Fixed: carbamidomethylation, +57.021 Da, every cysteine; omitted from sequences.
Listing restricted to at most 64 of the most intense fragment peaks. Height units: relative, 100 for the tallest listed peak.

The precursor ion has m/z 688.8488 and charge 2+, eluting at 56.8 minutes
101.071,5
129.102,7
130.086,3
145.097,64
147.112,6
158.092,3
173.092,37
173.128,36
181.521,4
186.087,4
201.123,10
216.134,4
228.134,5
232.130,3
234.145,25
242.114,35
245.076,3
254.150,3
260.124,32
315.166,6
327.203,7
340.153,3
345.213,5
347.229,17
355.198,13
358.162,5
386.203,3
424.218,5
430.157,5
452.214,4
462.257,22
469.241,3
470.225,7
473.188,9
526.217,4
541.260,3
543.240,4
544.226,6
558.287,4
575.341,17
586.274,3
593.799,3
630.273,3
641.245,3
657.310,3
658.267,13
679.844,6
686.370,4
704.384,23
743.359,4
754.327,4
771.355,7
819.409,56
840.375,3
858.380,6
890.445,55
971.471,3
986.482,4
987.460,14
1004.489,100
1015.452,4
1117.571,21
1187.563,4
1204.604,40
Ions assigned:
* 147.112 = y1
* 234.145 = y2
* 347.229 = y3
* 462.257 = y4
* 575.341 = y5
* 704.384 = y6
* 819.409 = y7
* 890.445 = y8
* 1004.489 = y9
* 1117.571 = y10
* 1204.604 = y11
* 173.092 = b2
* 260.124 = b3
* 558.287 = b6
* 129.102 = y1-H2O
* 130.086 = y1-NH3
* 216.134 = y2-H2O
* 686.370 = y6-H2O
* 986.482 = y9-H2O
* 987.460 = y9-NH3
* 593.799 = y11-H2O++
* 242.114 = b3-H2O
* 355.198 = b4-H2O
* 469.241 = b5-H2O
* 470.225 = b5-NH3
* 541.260 = b6-NH3
* 145.097 = a2
* 232.130 = a3
* 679.844 = prec-H2O++
* 158.092 = internal NA-CO
* 173.128 = internal SL-CO
* 186.087 = internal NA
* 201.123 = internal SL
* 228.134 = internal LN
* 245.076 = internal DE
* 315.166 = internal SLN
* 358.162 = internal DEL
* 386.203 = internal ASLN
* 430.157 = internal NADE
* 473.188 = internal DELD
Proposed peptide: TASLNADELDISK (99%)
PTMs: none | Formula: C57H97N15O24 | Precursor mass error: -0.0 ppm | Intensity explained: 87% | Source protein: RNA helicase (KIW84_030752, A0A9D4XTH6) | Position in protein: 109-121 | Organism: Pisum sativum | Residues the ladder does not order: T1-A2

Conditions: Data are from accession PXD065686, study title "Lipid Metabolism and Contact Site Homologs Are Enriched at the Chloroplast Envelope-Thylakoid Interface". Organism(s): Lathyrus oleraceus. Enzymatic digestion was performed using trypsin. Acquired on Orbitrap Eclipse.